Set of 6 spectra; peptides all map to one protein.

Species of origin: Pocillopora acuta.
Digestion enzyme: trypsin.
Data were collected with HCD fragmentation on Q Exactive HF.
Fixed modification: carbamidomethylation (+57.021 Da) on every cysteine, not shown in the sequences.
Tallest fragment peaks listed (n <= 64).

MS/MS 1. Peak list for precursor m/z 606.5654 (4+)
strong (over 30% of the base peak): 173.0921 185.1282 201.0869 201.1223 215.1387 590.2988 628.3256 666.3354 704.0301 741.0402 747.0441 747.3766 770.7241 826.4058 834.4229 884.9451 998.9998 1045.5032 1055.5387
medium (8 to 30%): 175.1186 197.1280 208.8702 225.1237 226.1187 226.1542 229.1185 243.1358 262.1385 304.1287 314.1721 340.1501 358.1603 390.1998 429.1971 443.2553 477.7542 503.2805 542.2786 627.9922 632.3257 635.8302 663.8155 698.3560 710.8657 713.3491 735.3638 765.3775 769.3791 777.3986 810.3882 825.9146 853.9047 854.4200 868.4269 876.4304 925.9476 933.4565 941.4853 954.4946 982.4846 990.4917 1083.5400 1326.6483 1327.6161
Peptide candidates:
  IAELDITNKVNEEKGHELQDK	high, 99%
Labelled peaks:
y(2)+ 262.1385
y(3)+ 390.1998
y(4)+ 503.2805
y(5)+ 632.3257
y(6)+ 769.3791
y(7)+ 826.4058
y(8)+ 954.4946
y(8)++ 477.7542
y(9)+ 1083.5400
y(11)++ 663.8155
y(12)++ 713.3491
y(13)++ 777.3986
y(14)++ 834.4229
y(15)++ 884.9451
y(15)+++ 590.2988
y(16)++ 941.4853
y(16)+++ 627.9922
y(17)++ 998.9998
y(17)+++ 666.3354
y(18)++ 1055.5387
y(18)+++ 704.0301
y(19)+++ 747.0441
y(20)+++ 770.7241
b(2)+ 185.1282
b(3)+ 314.1721
b(5)+ 542.2786
y(4)-H2O++ 243.1358
y(14)-NH3++ 825.9146
y(15)-NH3++ 876.4304
y(17)-NH3++ 990.4917
internal-AE-CO 173.0921
internal-IT-H2O 197.1280
internal-AE 201.0869
internal-LD-CO 201.1223
internal-IT 215.1387
internal-LD 229.1185
internal-ELD-H2O 340.1501
internal-ELD 358.1603
internal-AELD 429.1971
y(16)+++ 13C 628.3256
y(19)+++ 13C 747.3766

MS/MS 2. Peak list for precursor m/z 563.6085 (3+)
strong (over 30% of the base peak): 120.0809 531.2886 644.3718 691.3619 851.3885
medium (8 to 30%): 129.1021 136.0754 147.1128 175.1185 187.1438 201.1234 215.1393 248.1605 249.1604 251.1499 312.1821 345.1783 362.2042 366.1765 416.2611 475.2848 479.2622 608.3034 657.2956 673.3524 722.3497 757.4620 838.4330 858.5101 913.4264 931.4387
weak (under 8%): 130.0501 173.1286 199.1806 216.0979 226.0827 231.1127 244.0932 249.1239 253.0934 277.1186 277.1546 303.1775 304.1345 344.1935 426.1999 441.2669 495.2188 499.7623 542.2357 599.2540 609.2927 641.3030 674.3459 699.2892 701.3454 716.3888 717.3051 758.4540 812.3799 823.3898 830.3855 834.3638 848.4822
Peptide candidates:
  IHDLENEFESINTK	high, 99%
Labelled peaks:
y(1)+ 147.1128
y(2)+ 248.1605
y(3)+ 362.2042
y(4)+ 475.2848
y(6)+ 691.3619
y(7)+ 838.4330
b(2)+ 251.1499
b(3)+ 366.1765
b(4)+ 479.2622
b(5)+ 608.3034
b(6)+ 722.3497
b(7)+ 851.3885
b(7)++ 426.1999
y(1)-H2O+ 129.1021
y(3)-H2O+ 344.1935
y(3)-NH3+ 345.1783
y(6)-H2O+ 673.3524
b(7)-NH3+ 834.3638
b(10)-NH3++ 599.2540
a(7)+ 823.3898
internal-SI-CO 173.1286
internal-SI 201.1234
internal-NT 216.0979
internal-EN-H2O 226.0827
internal-EN 244.0932
internal-EF-CO 249.1239
internal-HD 253.0934
internal-EF 277.1186
internal-HDLE 495.2188
immonium F 120.0809
Likely interfering peptide: TLKENDETILDLQR (3+, m/z 563.30): y(1)+ 175.1185, b(2)+ 215.1393, y(2)+ 303.1775, y(3)+ 416.2611, y(4)+ 531.2886, y(5)+ 644.3718, b(6)+ 701.3454, y(6)+ 757.4620, b(7)+ 830.3855, y(7)+ 858.5101, b(8)+ 931.4387

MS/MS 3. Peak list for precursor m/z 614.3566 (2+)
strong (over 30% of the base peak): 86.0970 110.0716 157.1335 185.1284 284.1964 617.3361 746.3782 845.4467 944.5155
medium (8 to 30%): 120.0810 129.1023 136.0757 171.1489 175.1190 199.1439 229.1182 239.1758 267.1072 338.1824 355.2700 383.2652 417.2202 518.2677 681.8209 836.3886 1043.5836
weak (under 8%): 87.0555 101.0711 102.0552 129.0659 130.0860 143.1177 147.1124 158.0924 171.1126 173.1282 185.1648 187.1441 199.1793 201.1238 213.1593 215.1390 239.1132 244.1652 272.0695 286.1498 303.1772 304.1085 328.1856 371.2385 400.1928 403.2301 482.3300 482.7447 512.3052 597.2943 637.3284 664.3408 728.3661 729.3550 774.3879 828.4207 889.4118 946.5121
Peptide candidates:
  ALVVVEVTNQR	high, 99%
Labelled peaks:
y(1)+ 175.1190
y(2)+ 303.1772
y(3)+ 417.2202
y(4)+ 518.2677
y(5)+ 617.3361
y(6)+ 746.3782
y(7)+ 845.4467
y(8)+ 944.5155
y(9)+ 1043.5836
b(2)+ 185.1284
b(3)+ 284.1964
b(4)+ 383.2652
b(5)+ 482.3300
y(1)-NH3+ 158.0924
y(2)-NH3+ 286.1498
y(3)-NH3+ 400.1928
y(6)-H2O+ 728.3661
y(6)-NH3+ 729.3550
y(7)-NH3+ 828.4207
a(2)+ 157.1335
a(4)+ 355.2700
internal-VV-CO 171.1489
internal-VT-CO 173.1282
internal-LV-CO 185.1648
internal-VV 199.1439
internal-VT 201.1238
internal-LV 213.1593
internal-VE 229.1182
internal-VVE 328.1856
immonium L/I 86.0970
immonium N 87.0555
immonium Q 101.0711
immonium E 102.0552

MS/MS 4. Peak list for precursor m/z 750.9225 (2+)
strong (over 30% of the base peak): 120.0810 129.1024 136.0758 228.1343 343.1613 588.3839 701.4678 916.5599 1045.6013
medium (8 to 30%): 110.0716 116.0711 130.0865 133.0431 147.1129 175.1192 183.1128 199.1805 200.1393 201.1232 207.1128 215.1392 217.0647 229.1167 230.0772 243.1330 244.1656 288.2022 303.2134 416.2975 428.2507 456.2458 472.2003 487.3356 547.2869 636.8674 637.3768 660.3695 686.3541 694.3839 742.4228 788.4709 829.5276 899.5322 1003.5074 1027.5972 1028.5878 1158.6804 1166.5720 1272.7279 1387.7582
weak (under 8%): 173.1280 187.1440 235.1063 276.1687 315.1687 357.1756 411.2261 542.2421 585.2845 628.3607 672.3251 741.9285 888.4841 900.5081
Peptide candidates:
  IDNLESQLTALRK	high, 99%
Labelled peaks:
y(1)+ 147.1129
y(2)+ 303.2134
y(3)+ 416.2975
y(4)+ 487.3356
y(5)+ 588.3839
y(6)+ 701.4678
y(7)+ 829.5276
y(8)+ 916.5599
y(9)+ 1045.6013
y(10)+ 1158.6804
y(11)+ 1272.7279
y(11)++ 636.8674
y(12)+ 1387.7582
y(12)++ 694.3839
b(2)+ 229.1167
b(3)+ 343.1613
b(4)+ 456.2458
b(5)+ 585.2845
b(6)+ 672.3251
y(1)-H2O+ 129.1024
y(1)-NH3+ 130.0865
y(8)-NH3+ 899.5322
y(9)-H2O+ 1027.5972
y(11)-NH3++ 628.3607
a(2)+ 201.1232
a(3)+ 315.1687
a(4)+ 428.2507
internal-LT-CO 187.1440
internal-NL-CO 200.1393
internal-LT 215.1392
internal-NL 228.1343
internal-DN 230.0772
internal-LE 243.1330
internal-NLE 357.1756

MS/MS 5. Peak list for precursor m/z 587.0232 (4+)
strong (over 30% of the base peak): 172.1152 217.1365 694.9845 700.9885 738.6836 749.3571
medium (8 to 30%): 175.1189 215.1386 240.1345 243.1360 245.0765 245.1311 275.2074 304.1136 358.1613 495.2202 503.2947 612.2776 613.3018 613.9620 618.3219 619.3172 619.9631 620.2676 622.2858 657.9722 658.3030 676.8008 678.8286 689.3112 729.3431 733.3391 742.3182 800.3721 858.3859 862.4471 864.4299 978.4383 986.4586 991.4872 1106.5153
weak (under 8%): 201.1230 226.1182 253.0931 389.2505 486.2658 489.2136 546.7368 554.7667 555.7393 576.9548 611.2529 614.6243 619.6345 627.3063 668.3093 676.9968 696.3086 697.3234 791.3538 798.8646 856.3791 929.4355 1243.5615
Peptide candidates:
  MLEDEKNEIHDELMDNNKK	high, 99%
Labelled peaks:
y(2)+ 275.2074
y(3)+ 389.2505
y(4)+ 503.2947
y(5)+ 618.3219
y(6)+ 749.3571
y(7)+ 862.4471
y(8)+ 991.4872
y(9)+ 1106.5153
y(10)+ 1243.5615
y(10)++ 622.2858
y(11)++ 678.8286
y(13)++ 800.3721
y(14)++ 864.4299
y(15)+++ 619.6345
y(16)++ 986.4586
y(16)+++ 657.9722
y(17)+++ 700.9885
y(18)+++ 738.6836
b(2)+ 245.1311
b(8)++ 495.2202
b(12)++ 742.3182
b(13)++ 798.8646
y(4)-NH3+ 486.2658
a(2)+ 217.1365
internal-LE-CO 215.1386
internal-LE 243.1360
internal-ED 245.0765
internal-HD 253.0931
internal-LED 358.1613
y(15)+++ 13C 619.9631
y(16)+++ 13C 658.3030

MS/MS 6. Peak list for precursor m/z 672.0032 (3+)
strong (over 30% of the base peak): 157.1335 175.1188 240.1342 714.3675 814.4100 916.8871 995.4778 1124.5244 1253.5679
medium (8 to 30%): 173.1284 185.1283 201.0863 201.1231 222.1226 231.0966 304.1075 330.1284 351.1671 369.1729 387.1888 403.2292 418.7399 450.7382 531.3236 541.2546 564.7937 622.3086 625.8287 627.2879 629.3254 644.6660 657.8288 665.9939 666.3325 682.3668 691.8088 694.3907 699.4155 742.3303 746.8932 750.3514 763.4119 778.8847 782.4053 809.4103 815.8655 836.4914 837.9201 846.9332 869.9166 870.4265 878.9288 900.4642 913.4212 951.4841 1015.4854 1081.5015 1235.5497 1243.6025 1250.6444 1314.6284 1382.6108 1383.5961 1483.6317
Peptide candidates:
  EKEAEIADLDHNM[+15.9949]TLLR	high, 99%
Labelled peaks:
y(1)+ 175.1188
y(6)+ 763.4119
y(7)+ 900.4642
y(7)++ 450.7382
y(8)+ 1015.4854
y(9)++ 564.7937
y(10)+ 1243.6025
y(10)++ 622.3086
y(11)+ 1314.6284
y(11)++ 657.8288
y(12)++ 714.3675
y(13)++ 778.8847
y(14)++ 814.4100
y(15)++ 878.9288
b(3)+ 387.1888
y(6)-CH4SO+ 699.4155
y(7)-CH4SO++ 418.7399
y(11)-CH4SO+ 1250.6444
y(11)-CH4SO++ 625.8287
y(12)-CH4SO++ 682.3668
y(13)-CH4SO++ 746.8932
y(14)-CH4SO++ 782.4053
y(15)-CH4SO++ 846.9332
y(15)-H2O++ 869.9166
y(15)-NH3++ 870.4265
b(2)-H2O+ 240.1342
b(3)-H2O+ 369.1729
precursor-H2O+++ 665.9939
precursor-NH3+++ 666.3325
internal-EAE 330.1284
Likely interfering peptide: AISDFTEEEGEDYKLDR (3+, m/z 672.97): b(2)+ 185.1283, y(3)+ 403.2292, y(4)+ 531.3236, y(5)+ 694.3907, y(6)+ 809.4103, y(8)+ 995.4778, y(9)+ 1124.5244, y(10)+ 1253.5679, y(11)+ 1382.6108

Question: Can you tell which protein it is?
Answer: Uncharacterized protein (pdam_00001018, A0A3M6T619, Pocillopora damicornis).